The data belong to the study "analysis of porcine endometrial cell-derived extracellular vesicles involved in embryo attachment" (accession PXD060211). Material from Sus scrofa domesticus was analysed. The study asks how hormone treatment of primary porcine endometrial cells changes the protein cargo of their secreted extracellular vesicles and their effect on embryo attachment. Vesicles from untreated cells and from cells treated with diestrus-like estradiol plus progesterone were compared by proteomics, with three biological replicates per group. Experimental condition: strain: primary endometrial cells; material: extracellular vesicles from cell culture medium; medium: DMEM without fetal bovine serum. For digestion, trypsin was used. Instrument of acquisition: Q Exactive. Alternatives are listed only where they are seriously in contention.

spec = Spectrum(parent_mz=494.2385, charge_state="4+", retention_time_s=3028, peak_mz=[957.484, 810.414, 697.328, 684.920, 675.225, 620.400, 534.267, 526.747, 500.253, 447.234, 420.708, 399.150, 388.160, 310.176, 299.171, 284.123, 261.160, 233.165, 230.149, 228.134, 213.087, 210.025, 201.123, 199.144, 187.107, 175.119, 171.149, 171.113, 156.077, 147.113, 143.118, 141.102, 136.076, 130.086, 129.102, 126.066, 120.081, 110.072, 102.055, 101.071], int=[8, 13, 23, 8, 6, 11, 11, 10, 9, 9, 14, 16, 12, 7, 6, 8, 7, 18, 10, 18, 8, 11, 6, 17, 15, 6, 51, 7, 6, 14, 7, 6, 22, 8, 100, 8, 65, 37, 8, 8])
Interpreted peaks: y1 147.113, y2 310.176, y3 447.234, y4 534.267, y5 697.328, y6 810.414, y7 957.484, b2 230.149, y1-H2O 129.102, y1-NH3 130.086, int. PAD 284.123, int. YSH 388.160, int. PADD 399.150, int. PADDEM[+15.9949] 675.225, imm. E 102.055, imm. H 110.072, imm. F 120.081, imm. Y 136.076
Suggested sequence: TKPADDEM[+15.9949]LFIYSHYK (confidence 0.99)
Monoisotopic mass: 1972.9241 Da | Mass error: +0.4 ppm | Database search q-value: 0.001 | Residues the ladder does not order: T1-K2, P3-L9